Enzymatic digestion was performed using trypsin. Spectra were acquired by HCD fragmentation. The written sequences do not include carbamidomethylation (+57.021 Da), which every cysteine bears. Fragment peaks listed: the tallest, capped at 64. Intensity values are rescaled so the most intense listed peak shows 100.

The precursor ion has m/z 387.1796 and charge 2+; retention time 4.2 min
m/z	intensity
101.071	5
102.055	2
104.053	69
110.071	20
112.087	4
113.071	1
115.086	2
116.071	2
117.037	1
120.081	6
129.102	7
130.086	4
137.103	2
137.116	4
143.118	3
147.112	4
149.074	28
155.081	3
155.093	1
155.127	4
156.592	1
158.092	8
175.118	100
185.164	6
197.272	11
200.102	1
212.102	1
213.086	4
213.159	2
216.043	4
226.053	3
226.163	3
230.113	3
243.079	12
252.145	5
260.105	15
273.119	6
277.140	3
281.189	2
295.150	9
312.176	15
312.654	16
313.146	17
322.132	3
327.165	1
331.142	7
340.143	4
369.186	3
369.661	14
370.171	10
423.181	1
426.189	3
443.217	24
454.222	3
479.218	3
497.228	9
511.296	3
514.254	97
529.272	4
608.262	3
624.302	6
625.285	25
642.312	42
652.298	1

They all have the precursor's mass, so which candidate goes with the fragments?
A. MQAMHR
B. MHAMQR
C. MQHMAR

The peptide is MQAMHR (A).

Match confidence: 0.99
Ions assigned:
| m/z | ion |
|---|---|
| 101.071 | Imm-Q |
| 104.053 | Imm-M |
| 110.071 | Imm-H |
| 112.087 | Imm-R-NH3 |
| 158.092 | y(1)-NH3 |
| 175.118 | y(1) |
| 200.102 | int(QA) |
| 243.079 | b(2)-NH3 |
| 260.105 | b(2) |
| 295.150 | y(2)-NH3 |
| 312.176 | y(2) |
| 313.146 | y(5)-NH3²⁺ |
| 331.142 | b(3) |
| 340.143 | int(AMH) |
| 426.189 | y(3)-NH3 |
| 443.217 | y(3) |
| 497.228 | y(4)-NH3 |
| 514.254 | y(4) |
| 625.285 | y(5)-NH3 |
| 642.312 | y(5) |